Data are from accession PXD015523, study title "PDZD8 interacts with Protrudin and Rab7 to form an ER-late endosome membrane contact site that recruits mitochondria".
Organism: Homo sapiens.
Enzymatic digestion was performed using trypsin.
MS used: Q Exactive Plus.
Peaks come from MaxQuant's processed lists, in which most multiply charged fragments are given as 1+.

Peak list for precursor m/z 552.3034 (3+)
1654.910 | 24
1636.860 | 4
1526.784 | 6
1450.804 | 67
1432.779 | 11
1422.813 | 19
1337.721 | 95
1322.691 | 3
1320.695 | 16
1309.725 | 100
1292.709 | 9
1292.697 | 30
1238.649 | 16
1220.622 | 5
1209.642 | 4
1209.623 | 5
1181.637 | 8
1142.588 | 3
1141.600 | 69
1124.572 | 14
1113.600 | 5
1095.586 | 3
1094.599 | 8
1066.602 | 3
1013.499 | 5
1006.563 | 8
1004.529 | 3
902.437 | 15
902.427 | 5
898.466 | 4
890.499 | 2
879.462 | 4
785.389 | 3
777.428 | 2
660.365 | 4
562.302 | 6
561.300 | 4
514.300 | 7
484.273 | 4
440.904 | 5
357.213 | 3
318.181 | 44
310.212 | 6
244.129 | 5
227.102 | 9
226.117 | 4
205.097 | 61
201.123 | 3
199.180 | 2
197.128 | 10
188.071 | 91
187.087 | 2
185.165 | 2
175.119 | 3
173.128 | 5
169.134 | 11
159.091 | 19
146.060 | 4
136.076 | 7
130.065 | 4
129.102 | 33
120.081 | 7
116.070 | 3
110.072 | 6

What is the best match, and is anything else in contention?
KDLGFSKLDHPVLW (0.99)

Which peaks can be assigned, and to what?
[(205.097, "y1"), (318.181, "y2"), (514.300, "y4"), (1094.599, "y9"), (244.129, "b2"), (357.213, "b3"), (561.300, "b5"), (1141.600, "b10"), (1238.649, "b11"), (1337.721, "b12"), (1450.804, "b13"), (187.087, "y1-H2O"), (226.117, "b2-H2O"), (227.102, "b2-NH3"), (1124.572, "b10-NH3"), (562.302, "b10-H2O 2+"), (1320.695, "b12-NH3"), (660.365, "b12-H2O 2+"), (1113.600, "a10"), (1309.725, "a12"), (1422.813, "a13"), (169.134, "int(PV-CO)"), (197.128, "int(PV)"), (310.212, "int(PVL)"), (110.072, "imm H"), (120.081, "imm F"), (159.091, "imm W")]